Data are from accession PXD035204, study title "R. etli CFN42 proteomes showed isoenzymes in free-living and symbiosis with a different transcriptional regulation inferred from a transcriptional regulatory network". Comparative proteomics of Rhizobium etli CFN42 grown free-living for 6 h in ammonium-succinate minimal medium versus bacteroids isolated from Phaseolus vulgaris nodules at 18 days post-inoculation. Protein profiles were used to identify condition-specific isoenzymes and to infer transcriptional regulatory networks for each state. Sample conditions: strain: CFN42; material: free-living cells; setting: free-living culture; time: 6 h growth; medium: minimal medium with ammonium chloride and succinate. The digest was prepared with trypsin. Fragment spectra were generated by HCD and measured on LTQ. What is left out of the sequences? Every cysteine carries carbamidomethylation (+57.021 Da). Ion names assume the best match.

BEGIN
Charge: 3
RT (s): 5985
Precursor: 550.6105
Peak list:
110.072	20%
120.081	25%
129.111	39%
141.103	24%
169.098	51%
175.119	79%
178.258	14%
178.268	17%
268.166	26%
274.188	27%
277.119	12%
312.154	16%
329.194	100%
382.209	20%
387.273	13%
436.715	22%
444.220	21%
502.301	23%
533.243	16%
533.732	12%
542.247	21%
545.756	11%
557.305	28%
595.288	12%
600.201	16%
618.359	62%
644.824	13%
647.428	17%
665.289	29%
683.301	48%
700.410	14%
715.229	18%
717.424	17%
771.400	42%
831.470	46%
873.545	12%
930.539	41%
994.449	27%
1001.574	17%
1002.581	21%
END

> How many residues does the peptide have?
Its length is 15 residues.

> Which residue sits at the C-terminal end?
Residue: arginine (R).

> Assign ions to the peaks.
y1 +R (175.119); y3 +PG (329.194); y4 +D (444.220); y5 +L (557.305); y7 +DV (771.400); b6 (683.301); b9 +PVD (994.449); b6-H2O (665.289); int. PVD (312.154); imm H (110.072)

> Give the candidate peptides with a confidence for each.
- IHTDDTPVDVLDPGR, 99%

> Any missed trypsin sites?
No missed sites.